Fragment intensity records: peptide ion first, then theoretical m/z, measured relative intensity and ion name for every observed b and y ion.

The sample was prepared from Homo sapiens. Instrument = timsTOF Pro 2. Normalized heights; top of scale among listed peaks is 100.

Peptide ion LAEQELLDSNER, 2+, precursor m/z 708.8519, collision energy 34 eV
314.171 47 b3
418.204 39 y3
442.230 46 b4
505.237 75 y4
571.272 28 b5
620.263 59 y5
684.356 41 b6
733.348 100 y6
797.440 25 b7
846.432 57 y7
912.467 5 b8
975.474 24 y8
999.499 15 b9
1103.533 22 y9
1232.575 11 y10
1303.612 25 y11

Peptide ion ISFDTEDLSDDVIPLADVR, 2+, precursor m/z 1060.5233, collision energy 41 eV
389.214 33 y3
460.251 24 y4
564.266 36 b5
573.336 15 y5
670.388 100 y6
693.309 6 b6
783.472 51 y7
808.336 59 b7
882.541 24 y8
921.420 18 b8
997.568 18 y9
1008.452 27 b9
1112.595 16 y10
1123.479 19 b10
1199.627 14 y11
1238.506 15 b11
1337.574 14 b12
1427.738 5 y13
1450.658 20 b13

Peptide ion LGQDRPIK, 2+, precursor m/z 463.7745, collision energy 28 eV
260.197 22 y2
357.250 16 y3
414.198 31 b4
513.351 16 y4
570.299 29 b5
628.378 54 y5
667.352 28 b6
756.436 53 y6
780.436 52 b7
813.458 100 y7

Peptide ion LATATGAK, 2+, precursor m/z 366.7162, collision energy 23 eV
275.171 8 y3
376.219 19 y4
447.256 14 y5
548.304 100 y6
586.320 7 b7

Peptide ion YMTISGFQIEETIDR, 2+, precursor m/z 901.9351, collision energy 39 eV
396.159 100 b3
509.243 77 b4
596.275 76 b5
800.365 30 b7
875.447 55 y7
1003.505 65 y8
1207.595 93 y10
1294.627 70 y11

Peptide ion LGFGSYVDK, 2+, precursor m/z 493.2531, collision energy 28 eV
262.140 13 y2
318.181 13 b3
361.208 13 y3
462.235 11 b5
524.271 14 y4
611.304 20 y5
668.325 41 y6
724.366 9 b7
815.393 69 y7
839.393 9 b8
872.415 100 y8

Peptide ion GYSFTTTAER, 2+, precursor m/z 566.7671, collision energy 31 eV
221.092 5 b2
304.162 3 y2
308.124 11 b3
375.199 6 y3
455.193 3 b4
476.246 20 y4
556.240 3 b5
577.294 44 y5
657.288 1 b6
678.342 100 y6
758.336 1 b7
825.410 40 y7
912.442 95 y8
958.415 1 b9
1075.505 1 y9